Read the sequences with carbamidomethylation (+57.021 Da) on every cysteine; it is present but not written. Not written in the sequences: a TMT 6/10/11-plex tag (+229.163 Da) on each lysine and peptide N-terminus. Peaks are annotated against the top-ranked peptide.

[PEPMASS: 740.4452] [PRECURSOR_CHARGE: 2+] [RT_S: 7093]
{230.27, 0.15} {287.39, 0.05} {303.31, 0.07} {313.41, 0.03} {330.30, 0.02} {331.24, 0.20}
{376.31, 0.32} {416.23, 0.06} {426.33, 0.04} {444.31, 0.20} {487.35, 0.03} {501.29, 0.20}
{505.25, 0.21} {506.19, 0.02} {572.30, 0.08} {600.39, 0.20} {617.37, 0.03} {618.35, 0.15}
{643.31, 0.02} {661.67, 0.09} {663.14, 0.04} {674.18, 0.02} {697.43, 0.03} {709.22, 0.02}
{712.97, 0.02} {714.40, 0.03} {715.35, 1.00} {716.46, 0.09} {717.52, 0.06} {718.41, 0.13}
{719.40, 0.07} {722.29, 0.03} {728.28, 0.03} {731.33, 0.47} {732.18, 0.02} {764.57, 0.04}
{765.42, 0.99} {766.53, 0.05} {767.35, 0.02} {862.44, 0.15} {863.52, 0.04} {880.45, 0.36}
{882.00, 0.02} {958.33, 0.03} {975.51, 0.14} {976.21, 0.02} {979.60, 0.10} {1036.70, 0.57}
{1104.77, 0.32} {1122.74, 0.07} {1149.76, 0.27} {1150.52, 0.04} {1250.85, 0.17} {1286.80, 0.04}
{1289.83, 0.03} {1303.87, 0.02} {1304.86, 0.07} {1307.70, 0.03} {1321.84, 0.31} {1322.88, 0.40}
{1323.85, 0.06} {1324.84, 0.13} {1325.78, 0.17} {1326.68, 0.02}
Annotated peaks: [(376.31, "y(1)+ +K"), (505.25, "y(2)+ +E"), (618.35, "y(3)+ +L"), (765.42, "y(4)+ +F"), (880.45, "y(5)+ +D"), (979.60, "y(6)+ +V"), (1036.70, "y(7)+ +G"), (1149.76, "y(8)+ +I"), (331.24, "b(1)+ +T"), (444.31, "b(2)+ +I"), (501.29, "b(3)+ +G"), (600.39, "b(4)+ +V"), (715.35, "b(5)+ +D"), (862.44, "b(6)+ +F"), (975.51, "b(7)+ +L"), (1104.77, "b(8)+ +E"), (487.35, "y(2)-H2O+"), (426.33, "b(2)-H2O+"), (697.43, "b(5)-H2O+"), (303.31, "a(1)+"), (416.23, "a(2)+"), (572.30, "a(4)+"), (731.33, "precursor-H2O++"), (506.19, "y(2)+ M+1"), (716.46, "b(5)+ M+1"), (766.53, "y(4)+ M+1")]
Peptide candidates:
1) TIGVDFLEK | 99%
Formula: C63[13C]8H116N12[15N]2O19
Calculated mass: 1478.8750 Da
Precursor error: +0.6 ppm
Matched intensity: 71%
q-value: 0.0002
Measured neutral mass: 1478.876 Da
Stretches of unproven order: none

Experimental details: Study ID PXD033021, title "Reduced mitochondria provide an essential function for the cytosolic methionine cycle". The origin of the sample is Paratrimastix pyriformis. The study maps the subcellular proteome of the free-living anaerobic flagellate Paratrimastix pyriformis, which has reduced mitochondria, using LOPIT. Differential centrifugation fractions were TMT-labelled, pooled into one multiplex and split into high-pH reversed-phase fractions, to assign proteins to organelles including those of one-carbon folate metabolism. Conditions of this sample: material: cells; tmt channels: differential centrifugation subcellular fractions (LOPIT). Peptides were produced with trypsin as the protease. Run on Orbitrap Fusion, fragmented with CID. Low-resolution MS/MS; allow 0.5 m/z on fragment masses.